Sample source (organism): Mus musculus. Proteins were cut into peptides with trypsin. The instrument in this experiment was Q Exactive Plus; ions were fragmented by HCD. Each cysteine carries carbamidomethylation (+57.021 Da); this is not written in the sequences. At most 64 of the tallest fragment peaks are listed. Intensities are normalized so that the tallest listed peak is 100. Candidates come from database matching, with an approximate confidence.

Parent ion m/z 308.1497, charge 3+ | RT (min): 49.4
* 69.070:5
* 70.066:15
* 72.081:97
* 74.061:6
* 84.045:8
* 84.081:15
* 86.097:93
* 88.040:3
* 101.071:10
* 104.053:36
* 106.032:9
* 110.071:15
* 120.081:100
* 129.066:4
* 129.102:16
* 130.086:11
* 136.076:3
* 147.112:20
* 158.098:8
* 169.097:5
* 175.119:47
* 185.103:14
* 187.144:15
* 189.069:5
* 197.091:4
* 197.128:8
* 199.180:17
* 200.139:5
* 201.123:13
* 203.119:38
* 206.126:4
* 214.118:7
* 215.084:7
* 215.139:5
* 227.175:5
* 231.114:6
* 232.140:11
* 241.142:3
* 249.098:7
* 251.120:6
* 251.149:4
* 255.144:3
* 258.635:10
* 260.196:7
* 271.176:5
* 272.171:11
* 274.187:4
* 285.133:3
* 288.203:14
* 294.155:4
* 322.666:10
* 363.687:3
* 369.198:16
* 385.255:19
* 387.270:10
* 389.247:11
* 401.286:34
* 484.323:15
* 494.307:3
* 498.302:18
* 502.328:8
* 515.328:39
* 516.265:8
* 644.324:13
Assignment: FMGAFHGR (confidence 99%)
Modifications: none
Elemental formula: C42H59N13O9S
Precursor error: -0.7 ppm
Intensity explained: 30%
Protein: 4-aminobutyrate aminotransferase, mitochondrial (Abat, P61922)
Organism: Mus musculus
Residues whose order the peaks leave open: F1-M2
Ions assigned:
- 120.081: imm F
- 175.119: y1
- 104.053: imm M
- 369.198: y3
- 110.071: imm H
- 185.103: y3(2+)
- 644.324: y6
- 232.140: y2
- 258.635: y4(2+)
- 322.666: y6(2+)
- 516.265: y4
- 251.120: a2
- 294.155: y5(2+)